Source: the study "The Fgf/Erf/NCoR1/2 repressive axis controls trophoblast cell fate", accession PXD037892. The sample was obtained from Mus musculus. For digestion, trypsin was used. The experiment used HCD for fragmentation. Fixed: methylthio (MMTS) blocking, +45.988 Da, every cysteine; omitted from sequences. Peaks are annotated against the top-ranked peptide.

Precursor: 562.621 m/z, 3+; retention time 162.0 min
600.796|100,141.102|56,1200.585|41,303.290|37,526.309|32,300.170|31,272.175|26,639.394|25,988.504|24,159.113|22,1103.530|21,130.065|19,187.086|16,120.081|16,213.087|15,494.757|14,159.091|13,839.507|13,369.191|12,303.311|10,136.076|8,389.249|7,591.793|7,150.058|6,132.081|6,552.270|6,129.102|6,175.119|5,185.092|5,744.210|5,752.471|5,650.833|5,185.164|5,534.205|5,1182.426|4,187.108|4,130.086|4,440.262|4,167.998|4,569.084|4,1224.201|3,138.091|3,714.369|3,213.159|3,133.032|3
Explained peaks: 175.119 y1 +R; 389.249 y3 +TL; 526.309 y4 +H; 639.394 y5 +L; 752.471 y6 +L; 839.507 y7 +S; 988.504 y8 +C; 494.757 y8++; 1103.530 y9 +D; 552.270 y9++; 1200.585 y10 +P; 600.796 y10++; 300.170 b2 +LW; 591.793 y10-H2O++; 369.191 b3-H2O; 272.175 a2; 159.113 int(SV-CO); 185.092 int(PD-CO); 187.108 int(SV); 213.087 int(PD); 159.091 imm W
ID: LWSVPDCSLLHTLR
Confidence: 0.99
Molecular formula: C75H120N20O20S2; Calculated mass: 1684.8429 Da; Explained intensity: 65%; Cleavages seen: 10 of 13; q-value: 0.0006; Protein's organism: Mus musculus; Order not fixed by the main ion series: L1-W2, S3-V4, T12-L13